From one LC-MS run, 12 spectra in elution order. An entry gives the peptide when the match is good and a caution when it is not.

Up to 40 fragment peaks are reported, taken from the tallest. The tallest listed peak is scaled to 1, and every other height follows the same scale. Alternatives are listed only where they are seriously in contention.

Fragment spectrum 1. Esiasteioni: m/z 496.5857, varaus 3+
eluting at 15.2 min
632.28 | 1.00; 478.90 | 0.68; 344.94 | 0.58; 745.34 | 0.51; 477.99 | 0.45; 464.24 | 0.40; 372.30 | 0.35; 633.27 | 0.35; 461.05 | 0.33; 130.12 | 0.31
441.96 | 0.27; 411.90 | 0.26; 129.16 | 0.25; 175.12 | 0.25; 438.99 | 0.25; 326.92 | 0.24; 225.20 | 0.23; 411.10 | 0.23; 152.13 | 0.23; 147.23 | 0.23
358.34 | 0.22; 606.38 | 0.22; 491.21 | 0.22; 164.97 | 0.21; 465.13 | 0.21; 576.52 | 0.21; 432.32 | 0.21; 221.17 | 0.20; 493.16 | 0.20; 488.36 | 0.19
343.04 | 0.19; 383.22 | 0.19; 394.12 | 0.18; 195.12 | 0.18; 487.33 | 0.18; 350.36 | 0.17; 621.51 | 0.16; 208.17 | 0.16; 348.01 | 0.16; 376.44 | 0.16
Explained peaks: none made
Call: not identified
Neutral mass: 1486.735 Da

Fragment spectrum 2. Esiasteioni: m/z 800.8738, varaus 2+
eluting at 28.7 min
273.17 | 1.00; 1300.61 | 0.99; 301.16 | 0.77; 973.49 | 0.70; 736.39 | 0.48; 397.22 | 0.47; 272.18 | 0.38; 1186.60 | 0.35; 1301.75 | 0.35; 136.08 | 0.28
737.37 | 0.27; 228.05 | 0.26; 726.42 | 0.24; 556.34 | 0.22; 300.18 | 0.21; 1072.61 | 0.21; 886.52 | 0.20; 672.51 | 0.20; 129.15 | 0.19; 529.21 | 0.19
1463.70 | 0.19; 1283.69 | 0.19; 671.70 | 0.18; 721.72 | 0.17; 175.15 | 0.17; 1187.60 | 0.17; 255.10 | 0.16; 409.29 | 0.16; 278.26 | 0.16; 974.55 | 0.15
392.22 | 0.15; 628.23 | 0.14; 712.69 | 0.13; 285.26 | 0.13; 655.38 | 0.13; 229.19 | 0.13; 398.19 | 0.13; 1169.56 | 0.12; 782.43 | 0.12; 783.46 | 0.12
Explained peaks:
175.15,y(1) +R
272.18,y(2) +P
409.29,y(3) +H
556.34,y(4) +F
655.38,y(5) +V
726.42,y(6) +A
886.52,y(7) +C[+57.0215]
973.49,y(8) +S
1072.61,y(9) +V
1186.60,y(10) +N
1300.61,y(11) +N
1463.70,y(12) +Y
301.16,b(2) +HY
529.21,b(4) +NN
628.23,b(5) +V
255.10,y(2)-NH3
392.22,y(3)-NH3
1169.56,y(10)-NH3
1283.69,y(11)-NH3
397.22,b(3)-H2O
273.17,a(2)
136.08,immonium Y
974.55,y(8) isotope
1187.60,y(10) isotope
1301.75,y(11) isotope
Call: HYNNVSC[+57.0215]AVFHPR (99%)
Formula: C70H101N23O19S; Precursor mass error: -2.1 ppm; Neutral mass: 1599.733 Da

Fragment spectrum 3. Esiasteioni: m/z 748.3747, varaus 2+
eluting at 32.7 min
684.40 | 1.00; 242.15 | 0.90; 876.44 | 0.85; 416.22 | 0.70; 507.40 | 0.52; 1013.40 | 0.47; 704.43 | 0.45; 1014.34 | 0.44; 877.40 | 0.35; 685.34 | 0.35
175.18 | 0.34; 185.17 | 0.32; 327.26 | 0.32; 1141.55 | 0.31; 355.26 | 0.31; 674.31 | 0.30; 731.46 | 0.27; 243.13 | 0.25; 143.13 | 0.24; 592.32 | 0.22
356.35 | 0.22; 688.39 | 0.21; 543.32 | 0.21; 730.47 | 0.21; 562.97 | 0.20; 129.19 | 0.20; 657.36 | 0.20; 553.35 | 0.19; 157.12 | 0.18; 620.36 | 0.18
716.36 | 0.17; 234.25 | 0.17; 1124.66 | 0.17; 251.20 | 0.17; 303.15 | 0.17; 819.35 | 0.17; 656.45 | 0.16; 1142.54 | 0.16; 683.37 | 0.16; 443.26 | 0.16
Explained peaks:
175.18,y(1) +R
303.15,y(3) +GA
416.22,y(4) +I
819.35,y(7) +C[+57.0215]QD
876.44,y(8) +G
1013.40,y(9) +H
507.40,y(9) 2+
1141.55,y(10) +Q
656.45,y(12) 2+ +GI
185.17,b(2) +IA
242.15,b(3) +G
355.26,b(4) +I
620.36,b(6) +QH
327.26,a(4)
592.32,a(6)
157.12,a(2) or y(1)-H2O
877.40,y(8) isotope
1142.54,y(10) isotope
Call: IAGIQHGC[+57.0215]QDIGAR (99%)
Formula: C61H102N22O20S; Precursor mass error: -0.9 ppm; Neutral mass: 1494.735 Da

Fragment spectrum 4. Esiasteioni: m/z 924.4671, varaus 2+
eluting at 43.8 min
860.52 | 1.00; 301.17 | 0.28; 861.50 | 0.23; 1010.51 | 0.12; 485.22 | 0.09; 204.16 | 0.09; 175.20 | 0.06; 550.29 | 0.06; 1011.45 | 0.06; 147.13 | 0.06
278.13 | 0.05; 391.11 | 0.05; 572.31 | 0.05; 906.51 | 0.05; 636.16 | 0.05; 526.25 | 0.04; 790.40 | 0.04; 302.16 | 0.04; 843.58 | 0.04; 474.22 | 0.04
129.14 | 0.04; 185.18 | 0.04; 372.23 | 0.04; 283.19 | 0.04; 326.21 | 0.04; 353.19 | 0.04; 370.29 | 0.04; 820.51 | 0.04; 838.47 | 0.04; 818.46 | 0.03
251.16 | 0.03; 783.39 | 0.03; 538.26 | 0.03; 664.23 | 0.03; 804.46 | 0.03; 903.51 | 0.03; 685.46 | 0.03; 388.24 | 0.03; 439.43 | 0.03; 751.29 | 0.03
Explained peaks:
147.13,y(1) +K
204.16,y(2) +G
301.17,y(3) +P
388.24,y(4) +S
485.22,y(5) +P
572.31,y(6) +S
685.46,y(7) +L
1010.51,y(10) +PPM
664.23,b(7)
751.29,b(8) +S
838.47,b(9) +S
129.14,y(1)-H2O
283.19,y(3)-H2O
370.29,y(4)-H2O
820.51,b(9)-H2O
1011.45,y(10) isotope
Call: LGIN[+0.9840]GAHSSPPMLSPSPGK (75%); else anything else (25%)
Neutral mass: 1846.920 Da

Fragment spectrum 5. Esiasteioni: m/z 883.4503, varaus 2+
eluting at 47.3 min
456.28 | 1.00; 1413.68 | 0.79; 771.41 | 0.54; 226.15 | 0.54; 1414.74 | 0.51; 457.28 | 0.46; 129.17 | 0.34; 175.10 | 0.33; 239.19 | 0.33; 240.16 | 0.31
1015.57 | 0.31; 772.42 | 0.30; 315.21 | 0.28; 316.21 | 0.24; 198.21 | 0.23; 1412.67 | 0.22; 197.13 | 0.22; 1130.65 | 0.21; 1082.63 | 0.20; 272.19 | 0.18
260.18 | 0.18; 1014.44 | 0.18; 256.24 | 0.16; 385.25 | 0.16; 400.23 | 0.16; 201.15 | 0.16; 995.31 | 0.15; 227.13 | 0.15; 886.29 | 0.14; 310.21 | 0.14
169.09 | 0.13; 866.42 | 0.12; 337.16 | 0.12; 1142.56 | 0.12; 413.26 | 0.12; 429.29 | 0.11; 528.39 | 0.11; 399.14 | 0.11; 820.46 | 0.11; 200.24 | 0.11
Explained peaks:
175.10,y(1) +R
272.19,y(2) +P
385.25,y(3) +I
771.41,y(6) +AWE
886.29,y(7) +D
1014.44,y(8) +K
1412.67,y(11) +PWD
226.15,b(2) +PQ
337.16,b(3)-NH3
198.21,a(2)
772.42,y(6) isotope
Call: PQKPWDKDAWEIPR (99%)
Formula: C82H120N22O22; Precursor mass error: -4.9 ppm; Neutral mass: 1764.886 Da

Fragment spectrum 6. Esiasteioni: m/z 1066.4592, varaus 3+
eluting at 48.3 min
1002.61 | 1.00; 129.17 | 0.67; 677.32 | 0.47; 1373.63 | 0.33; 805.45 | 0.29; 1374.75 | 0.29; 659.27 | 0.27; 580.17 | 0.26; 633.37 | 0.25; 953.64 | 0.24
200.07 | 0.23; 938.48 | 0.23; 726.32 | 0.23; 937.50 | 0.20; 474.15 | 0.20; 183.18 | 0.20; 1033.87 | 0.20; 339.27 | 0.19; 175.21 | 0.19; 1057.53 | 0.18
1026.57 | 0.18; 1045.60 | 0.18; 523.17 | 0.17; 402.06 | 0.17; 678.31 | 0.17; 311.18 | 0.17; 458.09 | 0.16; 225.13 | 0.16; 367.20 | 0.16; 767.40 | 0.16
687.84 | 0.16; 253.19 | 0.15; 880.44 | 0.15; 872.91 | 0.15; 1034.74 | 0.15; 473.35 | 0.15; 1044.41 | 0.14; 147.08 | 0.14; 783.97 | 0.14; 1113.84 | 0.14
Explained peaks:
147.08,y(1) +K
580.17,y(5)
677.32,y(6) +P
339.27,y(6) 2+
1044.41,y(9) +YGF
633.37,y(16) 3+
1057.53,y(18) 2+ +SE
474.15,b(8) 2+
129.17,y(1)-H2O
659.27,y(6)-H2O
1026.57,y(9)-H2O
200.07,a(2)
678.31,y(6) isotope
Call: KVM[+15.9949]WNTAVHSEFMHDHADYGFPSC[+57.0215]EGK at M+1 (45%); else KVMWNTAVHSEFM[+15.9949]HDHADYGFPSC[+57.0215]EGK at M+1 (15%); else anything else (40%)
The doubt is over which residue is modified.
Neutral mass: 3196.356 Da (M+1 peak)

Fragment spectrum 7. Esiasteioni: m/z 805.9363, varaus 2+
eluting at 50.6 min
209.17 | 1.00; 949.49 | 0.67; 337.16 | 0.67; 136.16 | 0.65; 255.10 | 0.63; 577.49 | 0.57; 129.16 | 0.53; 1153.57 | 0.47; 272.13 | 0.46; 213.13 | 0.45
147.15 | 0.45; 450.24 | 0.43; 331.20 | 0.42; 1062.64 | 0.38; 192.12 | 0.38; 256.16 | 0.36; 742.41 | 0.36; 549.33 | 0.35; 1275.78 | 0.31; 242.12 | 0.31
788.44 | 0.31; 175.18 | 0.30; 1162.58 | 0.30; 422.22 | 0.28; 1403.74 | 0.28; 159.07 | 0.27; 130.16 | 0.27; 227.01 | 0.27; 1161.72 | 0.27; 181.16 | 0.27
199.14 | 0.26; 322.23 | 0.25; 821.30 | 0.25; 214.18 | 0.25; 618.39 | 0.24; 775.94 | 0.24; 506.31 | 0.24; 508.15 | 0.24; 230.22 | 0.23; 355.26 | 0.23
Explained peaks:
147.15,y(1) +K
949.49,y(8)
1062.64,y(9) +L
1161.72,y(10) +V
209.17,b(2) +AH
337.16,b(3) +Q
450.24,b(4) +L
549.33,b(5) +V
1153.57,b(10)
577.49,b(10) 2+
129.16,y(1)-H2O
242.12,y(2)-H2O
742.41,b(7)-NH3
181.16,a(2)
422.22,a(4)
Call: AHQLVLPPC[+57.0215]DVVIK + a sodium ion in place of a proton (+21.982 Da) (site open) (90%)
Neutral mass: 1609.858 Da

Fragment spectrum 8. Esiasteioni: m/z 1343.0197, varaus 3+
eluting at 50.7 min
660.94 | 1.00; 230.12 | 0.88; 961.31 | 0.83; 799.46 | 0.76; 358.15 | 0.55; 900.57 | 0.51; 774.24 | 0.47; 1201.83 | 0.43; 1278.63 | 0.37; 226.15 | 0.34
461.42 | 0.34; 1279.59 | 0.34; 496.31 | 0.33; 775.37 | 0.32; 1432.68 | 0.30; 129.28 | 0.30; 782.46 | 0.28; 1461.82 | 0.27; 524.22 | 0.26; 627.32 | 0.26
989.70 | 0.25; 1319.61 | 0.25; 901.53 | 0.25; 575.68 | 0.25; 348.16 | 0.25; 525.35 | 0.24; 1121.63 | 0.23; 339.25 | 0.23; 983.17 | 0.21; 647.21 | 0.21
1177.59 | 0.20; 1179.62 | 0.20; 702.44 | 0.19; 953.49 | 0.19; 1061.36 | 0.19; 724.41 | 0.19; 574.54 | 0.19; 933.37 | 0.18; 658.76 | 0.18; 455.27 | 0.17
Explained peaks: none made
Call: none found
Neutral mass: 4026.037 Da

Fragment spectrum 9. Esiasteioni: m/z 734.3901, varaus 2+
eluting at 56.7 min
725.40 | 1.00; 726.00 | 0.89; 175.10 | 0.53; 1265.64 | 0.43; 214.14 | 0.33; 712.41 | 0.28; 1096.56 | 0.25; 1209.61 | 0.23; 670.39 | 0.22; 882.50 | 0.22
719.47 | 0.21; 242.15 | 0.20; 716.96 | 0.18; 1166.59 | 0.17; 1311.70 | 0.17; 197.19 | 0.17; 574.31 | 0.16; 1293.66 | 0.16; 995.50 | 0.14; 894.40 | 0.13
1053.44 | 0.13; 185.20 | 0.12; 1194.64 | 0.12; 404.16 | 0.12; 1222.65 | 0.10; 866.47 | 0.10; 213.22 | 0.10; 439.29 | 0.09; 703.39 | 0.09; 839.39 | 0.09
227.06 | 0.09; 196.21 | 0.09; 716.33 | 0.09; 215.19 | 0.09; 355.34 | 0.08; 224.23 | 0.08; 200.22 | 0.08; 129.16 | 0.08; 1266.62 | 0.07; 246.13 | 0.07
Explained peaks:
175.10,y(1) +R
246.13,y(2) +A
574.31,y(5) +LSQ
670.39,y(12) 2+
242.15,b(2) +QL
355.34,b(3) +L
894.40,b(8)
1222.65,b(11) +LSQ
1293.66,b(12) +A
995.50,y(9)-NH3
1096.56,y(10)-NH3
1209.61,y(11)-NH3
224.23,b(2)-H2O
439.29,b(4)-NH3
214.14,a(2)
866.47,a(8)
1194.64,a(11)
1265.64,a(12)
Call: QLLTLSSELSQAR and a sodium ion in place of a proton (+21.982 Da), position not fixed by the fragments (90%)
Neutral mass: 1466.766 Da

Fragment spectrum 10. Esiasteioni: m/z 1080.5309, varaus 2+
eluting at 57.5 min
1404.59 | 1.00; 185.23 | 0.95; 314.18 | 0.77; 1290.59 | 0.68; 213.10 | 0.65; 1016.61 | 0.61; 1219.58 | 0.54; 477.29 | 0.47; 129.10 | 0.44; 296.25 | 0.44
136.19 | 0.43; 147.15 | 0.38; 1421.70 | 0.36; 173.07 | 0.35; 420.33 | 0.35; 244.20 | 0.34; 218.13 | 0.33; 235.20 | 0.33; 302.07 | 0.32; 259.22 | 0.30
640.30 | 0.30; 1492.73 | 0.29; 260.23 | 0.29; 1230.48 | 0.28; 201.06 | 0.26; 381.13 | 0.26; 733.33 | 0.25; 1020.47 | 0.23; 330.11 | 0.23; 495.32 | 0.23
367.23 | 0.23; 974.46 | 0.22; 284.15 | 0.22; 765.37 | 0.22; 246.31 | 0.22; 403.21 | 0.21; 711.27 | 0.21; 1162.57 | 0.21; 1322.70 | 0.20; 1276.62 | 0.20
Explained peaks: none made
Call: none found
Neutral mass: 2159.047 Da

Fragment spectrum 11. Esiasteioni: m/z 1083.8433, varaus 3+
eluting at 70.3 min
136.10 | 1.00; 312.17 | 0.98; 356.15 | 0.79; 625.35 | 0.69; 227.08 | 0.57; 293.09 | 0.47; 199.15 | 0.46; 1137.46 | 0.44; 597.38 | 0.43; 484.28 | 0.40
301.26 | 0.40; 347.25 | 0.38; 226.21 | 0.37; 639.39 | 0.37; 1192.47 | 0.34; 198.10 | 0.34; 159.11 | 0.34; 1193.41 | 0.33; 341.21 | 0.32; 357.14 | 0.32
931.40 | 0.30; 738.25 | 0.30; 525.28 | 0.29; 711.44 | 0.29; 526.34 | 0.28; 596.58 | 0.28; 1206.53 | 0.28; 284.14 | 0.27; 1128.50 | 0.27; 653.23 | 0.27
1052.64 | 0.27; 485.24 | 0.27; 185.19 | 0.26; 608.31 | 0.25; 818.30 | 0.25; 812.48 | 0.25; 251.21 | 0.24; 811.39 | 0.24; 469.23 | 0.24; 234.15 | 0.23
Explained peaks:
234.15,y(2) +SK
347.25,y(3) +L
484.28,y(4) +H
597.38,y(5) +I
711.44,y(6) +N
356.15,y(6) 2+
812.48,y(7) +T
811.39,y(22) 3+
818.30,b(7)
931.40,b(8) +I
1192.47,b(11) +GFG
596.58,b(11) 2+
653.23,b(12) 2+ +I
136.10,immonium Y
Call: MGEDM[+15.9949]HTIGFGIYEVPEELSGQTNIHLSK at M+1 (50%); else M[+15.9949]GEDMHTIGFGIYEVPEELSGQTNIHLSK at M+1 (35%)
The doubt is over which residue is modified.
Neutral mass: 3248.508 Da (M+1 peak)

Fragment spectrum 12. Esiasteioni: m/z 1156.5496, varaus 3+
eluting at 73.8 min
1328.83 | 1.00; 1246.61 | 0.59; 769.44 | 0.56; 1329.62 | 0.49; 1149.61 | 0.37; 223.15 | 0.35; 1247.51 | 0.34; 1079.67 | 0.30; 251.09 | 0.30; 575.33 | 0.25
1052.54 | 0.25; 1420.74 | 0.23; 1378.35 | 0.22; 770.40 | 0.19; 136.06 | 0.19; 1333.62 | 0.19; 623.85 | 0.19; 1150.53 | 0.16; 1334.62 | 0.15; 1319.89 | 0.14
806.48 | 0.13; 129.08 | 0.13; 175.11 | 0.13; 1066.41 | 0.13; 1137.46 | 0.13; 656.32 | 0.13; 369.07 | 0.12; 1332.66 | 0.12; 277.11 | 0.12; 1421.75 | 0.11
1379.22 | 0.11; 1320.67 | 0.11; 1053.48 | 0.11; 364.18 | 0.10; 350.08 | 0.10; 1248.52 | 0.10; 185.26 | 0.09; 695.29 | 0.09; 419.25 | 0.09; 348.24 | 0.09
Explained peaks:
175.11,y(1) +R
656.32,y(5)
769.44,y(6) +L
1052.54,y(9) +PAD
1149.61,y(10) +P
1246.61,y(11) +P
623.85,y(11) 2+
1333.62,y(12) +S
1420.74,y(13) +S
1079.67,y(20) 2+
1137.46,y(21) 2+ +D
1328.83,y(25) 2+
1378.35,y(26) 2+ +V
251.09,b(2) +SY
364.18,b(3) +I
695.29,b(6)-H2O
223.15,a(2)
575.33,y(10) 2+ or y(16)-H2O 3+
136.06,immonium Y
770.40,y(6) isotope
1053.48,y(9) isotope
1150.53,y(10) isotope
1247.51,y(11) isotope
1334.62,y(12) isotope
1421.75,y(13) isotope
Call: SYIEGYVPSQADVAVFEAVSSPPPADLC[+57.0215]HALR with a sodium ion in place of a proton (+21.982 Da) (unlocalised) (40%); else anything else (60%)
Neutral mass: 3466.627 Da

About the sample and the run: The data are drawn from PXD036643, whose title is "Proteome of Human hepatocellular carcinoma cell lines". The analysed material came from Homo sapiens. Conditions of this sample: run type: fraction series; strain: HCCLM3; material: cultured cells; health: hepatocellular carcinoma; medium: DMEM with 10% fetal bovine serum; extract: whole-cell lysate tryptic peptides, high-pH reversed-phase fractionated; fraction: 5. The proteins had been digested by trypsin. Recorded with HCD fragmentation (instrument: Q Exactive HF). Fragments were measured at unit resolution, so match them within 0.5 m/z.